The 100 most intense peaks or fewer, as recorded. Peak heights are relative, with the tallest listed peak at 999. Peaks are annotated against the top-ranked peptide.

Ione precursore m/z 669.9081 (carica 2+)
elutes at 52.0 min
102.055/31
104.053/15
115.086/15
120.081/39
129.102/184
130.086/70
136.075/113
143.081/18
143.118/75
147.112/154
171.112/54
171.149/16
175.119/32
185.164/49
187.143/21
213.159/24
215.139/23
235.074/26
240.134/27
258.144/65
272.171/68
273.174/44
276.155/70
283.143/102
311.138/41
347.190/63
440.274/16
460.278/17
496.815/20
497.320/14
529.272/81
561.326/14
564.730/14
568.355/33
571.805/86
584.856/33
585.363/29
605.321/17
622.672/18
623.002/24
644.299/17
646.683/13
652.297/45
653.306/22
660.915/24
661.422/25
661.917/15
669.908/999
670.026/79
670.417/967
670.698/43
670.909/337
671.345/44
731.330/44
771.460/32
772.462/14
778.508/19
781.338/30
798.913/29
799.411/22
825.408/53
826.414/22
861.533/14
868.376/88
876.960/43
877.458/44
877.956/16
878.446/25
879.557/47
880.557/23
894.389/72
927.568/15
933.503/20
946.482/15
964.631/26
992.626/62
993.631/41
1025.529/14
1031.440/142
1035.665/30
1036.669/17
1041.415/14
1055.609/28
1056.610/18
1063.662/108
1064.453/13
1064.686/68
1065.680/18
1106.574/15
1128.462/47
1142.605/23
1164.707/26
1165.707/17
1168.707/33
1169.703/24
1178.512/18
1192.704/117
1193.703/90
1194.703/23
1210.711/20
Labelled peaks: 102.06: Imm-E; 129.10: y(1)-H2O; 130.09: y(1)-NH3; 143.12: a(2); 147.11: y(1); 171.11: b(2); 258.14: y(2)-H2O; 276.16: y(2); 347.19: y(3); 440.27: b(8)++; 460.28: y(4); 496.82: b(9)++; 497.32: internal VLQR; 561.33: y(5); 568.36: b(5); 584.86: y(10)++; 585.36: y(10)++ M+1; 660.92: precursor-H2O++; 661.42: precursor-H2O++ M+1; 669.91: precursor++; 771.46: y(7); 772.46: y(7) M+1; 861.53: b(8)-H2O; 927.57: y(8); 964.63: a(9); 992.63: b(9); 993.63: b(9) M+1; 1035.67: a(10); 1036.67: a(10) M+1; 1055.61: y(9); 1056.61: y(9) M+1; 1063.66: b(10); 1164.71: a(11); 1165.71: a(11) M+1; 1168.71: y(10); 1169.70: y(10) M+1; 1192.70: b(11); 1193.70: b(11) M+1; 1194.70: b(11) M+2
Likeliest peptide: AVLQRPLTLAEK
Reliability: very high, 99%
Mods: none
Formula: C60H107N17O17
Monoisotopic mass: 1337.8031 Da
Mass error: -1.1 ppm
Explained intensity: 44%
Cleavages seen: 9 of 11
Order taken from the database: A1-V2, P6-L7
Apparently also in the isolation window: VLSM[Oxidation]YSDPEQR (2+), giving 175.12: y(1); 213.16: b(2); 529.27: y(4); 644.30: y(5); 731.33: y(6); 894.39: y(7); 1128.46: y(9)

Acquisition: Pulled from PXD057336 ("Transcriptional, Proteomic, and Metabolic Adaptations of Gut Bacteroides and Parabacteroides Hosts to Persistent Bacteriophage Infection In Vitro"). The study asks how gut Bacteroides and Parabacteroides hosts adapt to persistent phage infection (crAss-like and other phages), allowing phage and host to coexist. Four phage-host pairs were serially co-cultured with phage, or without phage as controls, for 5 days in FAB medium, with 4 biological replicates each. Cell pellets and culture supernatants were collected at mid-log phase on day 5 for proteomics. Proteins were subjected to digestion with trypsin. The mass spectrometer used was Orbitrap Exploris 480, with HCD as the fragmentation method.